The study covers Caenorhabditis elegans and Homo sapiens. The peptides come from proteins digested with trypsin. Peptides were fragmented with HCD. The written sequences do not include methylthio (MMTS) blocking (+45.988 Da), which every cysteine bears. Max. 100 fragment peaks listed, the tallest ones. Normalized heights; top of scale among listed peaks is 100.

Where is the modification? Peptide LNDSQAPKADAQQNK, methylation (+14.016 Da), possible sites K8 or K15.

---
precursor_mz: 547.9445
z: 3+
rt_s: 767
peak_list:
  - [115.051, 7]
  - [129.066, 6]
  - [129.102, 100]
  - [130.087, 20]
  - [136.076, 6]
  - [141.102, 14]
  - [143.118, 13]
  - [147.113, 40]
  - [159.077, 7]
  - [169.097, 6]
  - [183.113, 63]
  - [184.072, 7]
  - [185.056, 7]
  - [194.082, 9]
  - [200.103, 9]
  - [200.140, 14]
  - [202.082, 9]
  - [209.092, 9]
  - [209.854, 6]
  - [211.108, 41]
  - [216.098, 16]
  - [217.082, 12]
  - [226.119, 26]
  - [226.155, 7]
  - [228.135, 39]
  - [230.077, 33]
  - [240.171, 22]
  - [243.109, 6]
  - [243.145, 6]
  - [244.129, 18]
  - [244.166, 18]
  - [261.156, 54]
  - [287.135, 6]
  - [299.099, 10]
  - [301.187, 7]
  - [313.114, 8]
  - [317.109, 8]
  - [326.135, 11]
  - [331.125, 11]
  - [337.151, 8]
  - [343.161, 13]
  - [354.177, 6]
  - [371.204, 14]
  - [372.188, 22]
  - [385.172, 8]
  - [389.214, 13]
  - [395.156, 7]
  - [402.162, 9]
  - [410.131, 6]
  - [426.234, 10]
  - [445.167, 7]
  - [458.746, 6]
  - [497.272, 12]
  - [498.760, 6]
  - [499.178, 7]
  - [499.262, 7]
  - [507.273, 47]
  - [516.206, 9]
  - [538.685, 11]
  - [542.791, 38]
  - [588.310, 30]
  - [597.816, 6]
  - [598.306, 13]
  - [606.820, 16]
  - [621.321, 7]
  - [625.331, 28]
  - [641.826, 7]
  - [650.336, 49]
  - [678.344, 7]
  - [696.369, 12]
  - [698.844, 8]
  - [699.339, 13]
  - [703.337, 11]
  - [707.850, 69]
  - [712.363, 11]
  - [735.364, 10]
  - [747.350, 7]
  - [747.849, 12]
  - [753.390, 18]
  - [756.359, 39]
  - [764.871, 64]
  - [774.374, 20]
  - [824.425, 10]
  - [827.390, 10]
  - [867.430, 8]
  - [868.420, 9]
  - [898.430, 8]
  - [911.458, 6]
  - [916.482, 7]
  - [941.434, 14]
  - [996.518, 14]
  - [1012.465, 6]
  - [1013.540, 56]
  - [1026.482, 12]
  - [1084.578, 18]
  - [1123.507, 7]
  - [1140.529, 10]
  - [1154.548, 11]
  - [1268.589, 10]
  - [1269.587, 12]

With the modification on K8 there is a fit to y1 at 147.113, y2 at 261.156 and y5 at 588.310; with it on K15 there is not. It is on K8, making the peptide LNDSQAPK[Methyl]ADAQQNK.

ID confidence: 90%
What each peak is: y1-H2O at 129.102, y1-NH3 at 130.087, AP-CO internal at 141.102, y1 at 147.113, AP internal at 169.097, QA internal at 200.103, a2 at 200.140, ND-CO internal at 202.082, b2-NH3 at 211.108, SQ internal at 216.098, b2 at 228.135, ND internal at 230.077, PK[Methyl] internal at 240.171, QN internal at 243.109, y2-H2O at 243.145, y2-NH3 at 244.129, y2 at 261.156, SQA internal at 287.135, NDS-H2O internal at 299.099, DSQ-H2O internal at 313.114, NDS internal at 317.109, b3-NH3 at 326.135, DSQ internal at 331.125, b3 at 343.161, y3-H2O at 371.204, y3-NH3 at 372.188, y3 at 389.214, DSQA internal at 402.162, PK[Methyl]AD internal at 426.234, NDSQ internal at 445.167, y8++ at 458.746, PK[Methyl]ADA internal at 497.272, y9-NH3++ at 498.760, y4-H2O at 499.262, y9++ at 507.273, y10++ at 542.791, y5 at 588.310, y11-H2O++ at 597.816, y11-NH3++ at 598.306, y11++ at 606.820, PK[Methyl]ADAQ internal at 625.331, y12-NH3++ at 641.826, y12++ at 650.336, y13-H2O++ at 698.844, y13-NH3++ at 699.339, y6 at 703.337, y13++ at 707.850, y7-H2O at 756.359, y14++ at 764.871, y7 at 774.374, y8 at 916.482, y9-NH3 at 996.518, y9 at 1013.540, y10 at 1084.578